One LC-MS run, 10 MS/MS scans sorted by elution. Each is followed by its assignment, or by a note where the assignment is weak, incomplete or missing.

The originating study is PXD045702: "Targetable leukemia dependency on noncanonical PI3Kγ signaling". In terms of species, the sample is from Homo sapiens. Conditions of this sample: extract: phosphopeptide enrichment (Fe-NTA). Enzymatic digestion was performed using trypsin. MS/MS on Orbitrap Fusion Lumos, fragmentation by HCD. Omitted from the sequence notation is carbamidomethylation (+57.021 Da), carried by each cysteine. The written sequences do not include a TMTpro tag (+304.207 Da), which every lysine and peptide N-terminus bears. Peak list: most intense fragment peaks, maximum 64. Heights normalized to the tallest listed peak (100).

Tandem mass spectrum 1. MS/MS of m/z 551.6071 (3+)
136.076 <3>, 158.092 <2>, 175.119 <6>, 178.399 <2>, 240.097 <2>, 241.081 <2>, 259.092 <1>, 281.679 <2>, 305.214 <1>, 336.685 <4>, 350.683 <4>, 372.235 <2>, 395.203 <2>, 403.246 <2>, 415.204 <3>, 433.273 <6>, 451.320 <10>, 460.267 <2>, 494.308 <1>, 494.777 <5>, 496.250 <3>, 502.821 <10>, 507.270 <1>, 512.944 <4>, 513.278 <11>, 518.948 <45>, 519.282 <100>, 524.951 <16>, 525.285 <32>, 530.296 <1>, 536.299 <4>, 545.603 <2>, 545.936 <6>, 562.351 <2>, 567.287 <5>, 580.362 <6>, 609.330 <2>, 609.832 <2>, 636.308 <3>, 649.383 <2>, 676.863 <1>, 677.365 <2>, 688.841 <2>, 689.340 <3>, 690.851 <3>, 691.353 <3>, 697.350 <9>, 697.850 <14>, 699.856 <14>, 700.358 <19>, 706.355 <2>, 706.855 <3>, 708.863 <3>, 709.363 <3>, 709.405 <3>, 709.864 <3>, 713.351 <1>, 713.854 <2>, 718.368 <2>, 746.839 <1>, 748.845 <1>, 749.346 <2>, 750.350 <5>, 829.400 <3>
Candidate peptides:
1. SSGLRNS[Phospho]ATGYR, almost certain
Explained intensity: 24% | Protein's organism: Homo sapiens
Fragment ions:
175.119 y1
395.203 y3
496.250 y4
567.287 y5
536.299 b3
649.383 b4
403.246 b5^2
460.267 b6^2
158.092 y1-NH3
636.308 y6-H3PO4
750.350 y7-H3PO4
494.777 b7-H3PO4^2
530.296 b8-H3PO4^2
609.330 b10-H3PO4^2
518.948 parent-H3PO4^3
545.603 parent-H2O^3
545.936 parent-NH3^3
136.076 imm Y
305.214 intact tag
609.832 b10-H3PO4^2 iso1

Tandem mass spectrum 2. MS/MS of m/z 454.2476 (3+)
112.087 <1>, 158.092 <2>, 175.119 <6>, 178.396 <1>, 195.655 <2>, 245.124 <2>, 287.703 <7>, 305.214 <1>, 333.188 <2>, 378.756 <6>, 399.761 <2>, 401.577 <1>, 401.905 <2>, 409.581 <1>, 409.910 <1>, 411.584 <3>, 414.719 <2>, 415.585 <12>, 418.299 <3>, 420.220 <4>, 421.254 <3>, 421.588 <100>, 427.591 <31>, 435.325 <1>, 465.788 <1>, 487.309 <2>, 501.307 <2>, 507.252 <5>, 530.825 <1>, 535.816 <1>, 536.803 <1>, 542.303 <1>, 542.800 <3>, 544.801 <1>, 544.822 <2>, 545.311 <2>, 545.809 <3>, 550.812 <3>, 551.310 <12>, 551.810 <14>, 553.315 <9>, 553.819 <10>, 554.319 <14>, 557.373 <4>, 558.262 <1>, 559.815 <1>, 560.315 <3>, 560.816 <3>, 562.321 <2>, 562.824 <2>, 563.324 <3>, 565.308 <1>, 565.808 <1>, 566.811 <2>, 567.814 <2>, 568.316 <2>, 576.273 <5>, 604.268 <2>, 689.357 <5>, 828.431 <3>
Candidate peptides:
1. IRLS[Phospho]SSASR, almost certain
Explained intensity: 49% | Protein's organism: Homo sapiens
Fragment ions:
175.119 y1
333.188 y3
420.220 y4
507.252 y5
418.299 b1
287.703 b2^2
158.092 y1-NH3
245.124 y2-NH3
576.273 y6-H3PO4
689.357 y7-H3PO4
557.373 b2-NH3
378.756 b4-H3PO4^2
465.788 b6-H3PO4^2
501.307 b7-H3PO4^2
544.822 b8-H3PO4^2
421.588 parent-H3PO4^3
112.087 imm R-NH3
305.214 intact tag

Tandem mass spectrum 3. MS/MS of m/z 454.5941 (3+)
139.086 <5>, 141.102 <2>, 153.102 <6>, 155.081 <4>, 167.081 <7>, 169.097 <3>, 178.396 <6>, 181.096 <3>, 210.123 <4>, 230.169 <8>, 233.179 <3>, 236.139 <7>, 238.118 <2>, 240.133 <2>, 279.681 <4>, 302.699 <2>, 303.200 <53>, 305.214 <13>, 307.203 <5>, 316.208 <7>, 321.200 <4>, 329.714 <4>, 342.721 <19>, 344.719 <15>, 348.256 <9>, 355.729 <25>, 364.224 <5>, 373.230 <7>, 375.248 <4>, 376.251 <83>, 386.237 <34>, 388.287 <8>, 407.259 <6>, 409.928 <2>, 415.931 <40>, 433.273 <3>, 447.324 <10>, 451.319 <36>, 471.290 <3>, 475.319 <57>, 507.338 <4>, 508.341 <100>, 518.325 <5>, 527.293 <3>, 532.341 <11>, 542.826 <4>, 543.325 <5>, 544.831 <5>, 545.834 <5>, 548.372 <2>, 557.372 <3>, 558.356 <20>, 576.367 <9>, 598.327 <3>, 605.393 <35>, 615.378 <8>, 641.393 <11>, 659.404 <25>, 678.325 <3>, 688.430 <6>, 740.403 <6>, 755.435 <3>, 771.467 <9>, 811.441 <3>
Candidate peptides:
1. AVTT[Phospho]PGK, almost certain
Explained intensity: 59% | Protein's organism: Homo sapiens
Fragment ions:
451.319 y1
508.341 y2
605.393 y3
303.200 y3^2
376.251 b1
475.319 b2
576.367 b3
688.430 y4-H3PO4
344.719 y4-H3PO4^2
558.356 b3-H2O
659.404 b4-H3PO4
348.256 a1
447.324 a2
548.372 a3
155.081 internal PG
305.214 intact tag

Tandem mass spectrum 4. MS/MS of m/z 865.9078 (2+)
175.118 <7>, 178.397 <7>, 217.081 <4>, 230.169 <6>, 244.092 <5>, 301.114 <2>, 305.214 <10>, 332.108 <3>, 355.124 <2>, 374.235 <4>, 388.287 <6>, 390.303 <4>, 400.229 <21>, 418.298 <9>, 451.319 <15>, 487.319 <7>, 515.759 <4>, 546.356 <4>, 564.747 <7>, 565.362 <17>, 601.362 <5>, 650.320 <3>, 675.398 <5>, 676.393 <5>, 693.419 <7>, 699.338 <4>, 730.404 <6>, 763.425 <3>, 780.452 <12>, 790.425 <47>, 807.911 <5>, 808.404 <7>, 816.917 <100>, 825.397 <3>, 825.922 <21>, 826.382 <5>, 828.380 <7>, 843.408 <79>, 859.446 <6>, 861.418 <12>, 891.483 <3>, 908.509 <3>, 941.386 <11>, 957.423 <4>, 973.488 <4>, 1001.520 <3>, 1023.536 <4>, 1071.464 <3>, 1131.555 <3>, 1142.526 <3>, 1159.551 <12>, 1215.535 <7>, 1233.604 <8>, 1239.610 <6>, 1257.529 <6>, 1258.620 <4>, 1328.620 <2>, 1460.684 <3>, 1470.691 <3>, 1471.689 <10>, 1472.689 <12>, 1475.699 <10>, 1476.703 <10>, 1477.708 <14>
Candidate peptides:
1. LQEDPNYS[Phospho]PQR, almost certain
Explained intensity: 50% | Protein's organism: Homo sapiens
Fragment ions:
175.118 y1
400.229 y3
941.386 y7
418.298 b1
546.356 b2
675.398 b3
790.425 b4
1001.520 b6
843.408 y7-H3PO4
1215.535 y10-H3PO4
1233.604 b8-H3PO4
390.303 a1
816.917 parent-H3PO4^2
305.214 intact tag

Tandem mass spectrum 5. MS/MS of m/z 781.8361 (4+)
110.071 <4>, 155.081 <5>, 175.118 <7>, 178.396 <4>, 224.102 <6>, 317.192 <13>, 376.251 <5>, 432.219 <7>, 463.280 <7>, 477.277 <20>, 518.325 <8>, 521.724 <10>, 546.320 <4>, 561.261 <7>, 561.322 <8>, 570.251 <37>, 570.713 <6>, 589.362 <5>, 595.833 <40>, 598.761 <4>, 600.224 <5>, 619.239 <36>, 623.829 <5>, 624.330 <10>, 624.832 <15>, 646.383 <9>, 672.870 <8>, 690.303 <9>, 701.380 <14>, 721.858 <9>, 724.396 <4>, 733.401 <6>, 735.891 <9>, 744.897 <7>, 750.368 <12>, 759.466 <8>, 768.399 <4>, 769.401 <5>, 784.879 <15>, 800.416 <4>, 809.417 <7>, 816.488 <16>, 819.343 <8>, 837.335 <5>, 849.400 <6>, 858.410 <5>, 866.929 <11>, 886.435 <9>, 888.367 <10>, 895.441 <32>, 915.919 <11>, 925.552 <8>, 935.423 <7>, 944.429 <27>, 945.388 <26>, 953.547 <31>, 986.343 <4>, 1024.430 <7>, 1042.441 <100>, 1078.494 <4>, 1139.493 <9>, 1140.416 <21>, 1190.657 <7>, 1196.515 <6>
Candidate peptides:
1. AAAAGLGHPAS[Phospho]PGGSEDGPPGS[Phospho]EEEDAAR, almost certain
Explained intensity: 85% | Protein's organism: Homo sapiens
Fragment ions:
175.118 y1
317.192 y3
432.219 y4
561.261 y5
690.303 y6
819.343 y7
986.343 y8
1140.416 y10
570.713 y10^2
619.239 y11^2
376.251 b1
518.325 b3
589.362 b4
646.383 b5
759.466 b6
816.488 b7
953.547 b8
477.277 b8^2
561.322 b10^2
721.858 b13^2
750.368 b14^2
858.410 b16^2
915.919 b17^2
944.429 b18^2
888.367 y8-H3PO4
945.388 y9-H3PO4
1042.441 y10-H3PO4
521.724 y10-H3PO4^2
1139.493 y11-H3PO4
570.251 y11-H3PO4^2
1196.515 y12-H3PO4
598.761 y12-H3PO4^2
1190.657 b11-H3PO4
595.833 b11-H3PO4^2
672.870 b13-H3PO4^2
701.380 b14-H3PO4^2
744.897 b15-H3PO4^2
784.879 b15-H2O^2
809.417 b16-H3PO4^2
849.400 b16-H2O^2
866.929 b17-H3PO4^2
895.441 b18-H3PO4^2
935.423 b18-H2O^2
925.552 a8
155.081 internal PG
110.071 imm H

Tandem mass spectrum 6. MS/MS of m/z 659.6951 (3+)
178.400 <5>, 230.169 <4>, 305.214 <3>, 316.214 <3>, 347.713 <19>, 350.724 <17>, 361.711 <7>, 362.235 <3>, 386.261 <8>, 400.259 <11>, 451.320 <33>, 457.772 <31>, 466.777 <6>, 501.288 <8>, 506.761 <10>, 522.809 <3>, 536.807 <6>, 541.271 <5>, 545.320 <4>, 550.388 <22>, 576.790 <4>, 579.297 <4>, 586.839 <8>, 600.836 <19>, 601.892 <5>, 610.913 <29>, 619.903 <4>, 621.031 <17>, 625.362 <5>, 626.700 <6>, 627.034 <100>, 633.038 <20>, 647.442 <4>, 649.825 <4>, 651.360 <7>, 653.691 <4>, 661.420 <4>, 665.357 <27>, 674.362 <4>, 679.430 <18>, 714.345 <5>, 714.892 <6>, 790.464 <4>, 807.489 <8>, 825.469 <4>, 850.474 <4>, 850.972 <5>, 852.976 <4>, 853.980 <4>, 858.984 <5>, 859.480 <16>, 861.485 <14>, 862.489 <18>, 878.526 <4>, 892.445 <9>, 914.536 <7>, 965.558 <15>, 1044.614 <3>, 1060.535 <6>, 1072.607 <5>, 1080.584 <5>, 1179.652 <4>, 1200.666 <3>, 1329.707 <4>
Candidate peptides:
1. RGLS[Phospho]VDSAQEVK, almost certain
Explained intensity: 60% | Protein's organism: Homo sapiens
Fragment ions:
451.320 y1
550.388 y2
679.430 y3
807.489 y4
878.526 y5
965.558 y6
1080.584 y7
1179.652 y8
316.214 b3^2
506.761 b6^2
649.825 b9^2
714.345 b10^2
661.420 y3-H2O
790.464 y4-NH3
350.724 b4-H3PO4^2
400.259 b5-H3PO4^2
914.536 b6-H3PO4
457.772 b6-H3PO4^2
501.288 b7-H3PO4^2
541.271 b7-H2O^2
1072.607 b8-H3PO4
536.807 b8-H3PO4^2
576.790 b8-H2O^2
1200.666 b9-H3PO4
600.836 b9-H3PO4^2
1329.707 b10-H3PO4
665.357 b10-H3PO4^2
714.892 b11-H3PO4^2
627.034 parent-H3PO4^3
653.691 parent-H2O^3
305.214 intact tag

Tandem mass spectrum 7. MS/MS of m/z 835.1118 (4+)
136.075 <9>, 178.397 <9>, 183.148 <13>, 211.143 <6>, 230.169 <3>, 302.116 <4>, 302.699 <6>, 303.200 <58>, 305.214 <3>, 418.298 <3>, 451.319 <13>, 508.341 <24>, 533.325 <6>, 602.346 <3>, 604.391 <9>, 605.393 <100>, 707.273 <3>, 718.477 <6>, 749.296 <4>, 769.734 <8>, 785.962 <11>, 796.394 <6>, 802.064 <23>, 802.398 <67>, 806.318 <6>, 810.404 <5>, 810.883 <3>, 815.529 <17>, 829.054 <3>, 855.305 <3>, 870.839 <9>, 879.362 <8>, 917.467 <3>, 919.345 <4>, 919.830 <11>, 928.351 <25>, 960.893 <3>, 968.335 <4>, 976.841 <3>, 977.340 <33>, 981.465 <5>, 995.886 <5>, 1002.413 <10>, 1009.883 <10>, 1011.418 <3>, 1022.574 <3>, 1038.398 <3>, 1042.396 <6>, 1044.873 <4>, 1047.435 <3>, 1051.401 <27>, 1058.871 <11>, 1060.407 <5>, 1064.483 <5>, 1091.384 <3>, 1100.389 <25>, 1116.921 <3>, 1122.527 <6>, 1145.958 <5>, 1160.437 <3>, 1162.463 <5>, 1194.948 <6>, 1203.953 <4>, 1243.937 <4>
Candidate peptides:
1. LDS[Phospho]SEMDHS[Phospho]ENEDYTMSSPLPGK, more likely than not
2. LDSS[Phospho]EMDHS[Phospho]ENEDYTMSSPLPGK, less likely
Protein's organism: Homo sapiens
Fragment ions under the best match:
451.319 y1
508.341 y2
605.393 y3
303.200 y3^2
718.477 y4
815.529 y5
418.298 b1
533.325 b2
1047.435 b6
1162.463 b7
855.305 b11^2
919.830 b12^2
977.340 b13^2
1058.871 b14^2
602.346 b3-H3PO4
1064.483 b7-H3PO4
749.296 b10-H3PO4^2
806.318 b11-H3PO4^2
870.839 b12-H3PO4^2
928.351 b13-H3PO4^2
968.335 b13-H2O^2
1009.883 b14-H3PO4^2
1060.407 b15-H3PO4^2
1100.389 b15-H2O^2
183.148 internal PL-CO
211.143 internal PL
136.075 imm Y
305.214 intact tag

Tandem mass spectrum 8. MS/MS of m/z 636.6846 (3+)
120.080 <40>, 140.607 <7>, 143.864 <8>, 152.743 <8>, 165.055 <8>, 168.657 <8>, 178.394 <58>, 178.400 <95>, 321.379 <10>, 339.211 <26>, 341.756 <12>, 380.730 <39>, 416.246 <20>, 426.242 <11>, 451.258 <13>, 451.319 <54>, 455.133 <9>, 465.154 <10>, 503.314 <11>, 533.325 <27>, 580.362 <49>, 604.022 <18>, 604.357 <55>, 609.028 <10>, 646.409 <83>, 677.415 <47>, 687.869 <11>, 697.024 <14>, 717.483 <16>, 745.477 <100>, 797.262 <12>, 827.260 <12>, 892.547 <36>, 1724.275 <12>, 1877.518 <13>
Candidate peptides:
1. VELVFSAT[Phospho]PEK, almost certain
Explained intensity: 58% | Protein's organism: Homo sapiens
Fragment ions:
451.319 y1
580.362 y2
677.415 y3
339.211 y3^2
533.325 b2
646.409 b3
745.477 b4
892.547 b5
380.730 y4-H3PO4^2
416.246 y5-H3PO4^2
717.483 a4
604.022 parent-H3PO4^3
120.080 imm F

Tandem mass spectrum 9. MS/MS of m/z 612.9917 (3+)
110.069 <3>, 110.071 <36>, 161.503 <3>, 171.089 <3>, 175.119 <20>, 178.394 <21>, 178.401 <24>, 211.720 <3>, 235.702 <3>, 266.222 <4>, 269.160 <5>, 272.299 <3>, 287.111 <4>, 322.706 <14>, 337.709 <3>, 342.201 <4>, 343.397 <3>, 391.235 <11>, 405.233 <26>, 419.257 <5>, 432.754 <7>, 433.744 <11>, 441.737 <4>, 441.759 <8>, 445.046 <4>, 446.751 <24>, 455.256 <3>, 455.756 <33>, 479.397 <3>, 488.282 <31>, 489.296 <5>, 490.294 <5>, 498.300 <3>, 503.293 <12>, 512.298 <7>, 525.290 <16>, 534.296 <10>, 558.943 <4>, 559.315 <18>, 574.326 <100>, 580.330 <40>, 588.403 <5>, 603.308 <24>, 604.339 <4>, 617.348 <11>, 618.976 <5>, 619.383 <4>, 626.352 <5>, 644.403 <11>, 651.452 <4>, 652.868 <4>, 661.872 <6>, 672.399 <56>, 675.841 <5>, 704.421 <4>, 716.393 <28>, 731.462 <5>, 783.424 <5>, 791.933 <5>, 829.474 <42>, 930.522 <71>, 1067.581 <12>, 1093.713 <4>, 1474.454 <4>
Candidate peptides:
1. NAS[Phospho]IHTLLDALER, almost certain
Explained intensity: 57% | Protein's organism: Homo sapiens
Fragment ions:
175.119 y1
488.282 y4
603.308 y5
716.393 y6
829.474 y7
930.522 y8
1067.581 y9
534.296 y9^2
419.257 b1
490.294 b2
525.290 y9-H2O^2
559.315 b3-H3PO4
672.399 b4-H3PO4
405.233 b5-H3PO4^2
455.756 b6-H3PO4^2
512.298 b7-H3PO4^2
626.352 b9-H3PO4^2
661.872 b10-H3PO4^2
580.330 parent-H3PO4^3
342.201 internal LLD
110.071 imm H

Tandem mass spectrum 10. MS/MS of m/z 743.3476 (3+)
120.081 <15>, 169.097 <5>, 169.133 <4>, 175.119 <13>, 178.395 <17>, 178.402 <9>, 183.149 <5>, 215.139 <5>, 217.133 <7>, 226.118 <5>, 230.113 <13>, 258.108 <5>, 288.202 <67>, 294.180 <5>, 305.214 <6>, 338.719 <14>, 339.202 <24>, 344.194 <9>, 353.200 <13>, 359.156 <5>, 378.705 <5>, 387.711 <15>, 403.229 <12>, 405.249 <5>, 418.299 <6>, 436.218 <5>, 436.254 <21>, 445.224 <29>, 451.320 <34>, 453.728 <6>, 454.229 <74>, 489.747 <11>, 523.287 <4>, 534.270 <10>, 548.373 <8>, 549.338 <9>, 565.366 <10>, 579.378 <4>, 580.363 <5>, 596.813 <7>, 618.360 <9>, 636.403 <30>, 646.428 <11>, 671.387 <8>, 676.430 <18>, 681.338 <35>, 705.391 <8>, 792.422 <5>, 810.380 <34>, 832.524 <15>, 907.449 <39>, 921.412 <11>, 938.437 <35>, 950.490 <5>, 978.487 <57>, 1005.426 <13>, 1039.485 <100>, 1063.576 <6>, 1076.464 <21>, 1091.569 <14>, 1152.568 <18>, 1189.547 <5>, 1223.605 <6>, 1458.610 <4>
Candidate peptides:
1. MLS[Phospho]SSDAITQEFMDLR, more likely than not
2. MLSS[Phospho]SDAITQEFMDLR, less likely
Protein's organism: Homo sapiens
Fragment ions under the best match:
175.119 y1
288.202 y2
403.229 y3
534.270 y4
681.338 y5
810.380 y6
938.437 y7
1039.485 y8
1152.568 y9
1223.605 y10
436.254 b1
549.338 b2
1005.426 b6
1076.464 b7
1189.547 b8
921.412 y7-NH3
618.360 b3-H3PO4
705.391 b4-H3PO4
792.422 b5-H3PO4
907.449 b6-H3PO4
978.487 b7-H3PO4
1091.569 b8-H3PO4
215.139 internal IT
230.113 internal TQ
258.108 internal QE
359.156 internal TQE
120.081 imm F
305.214 intact tag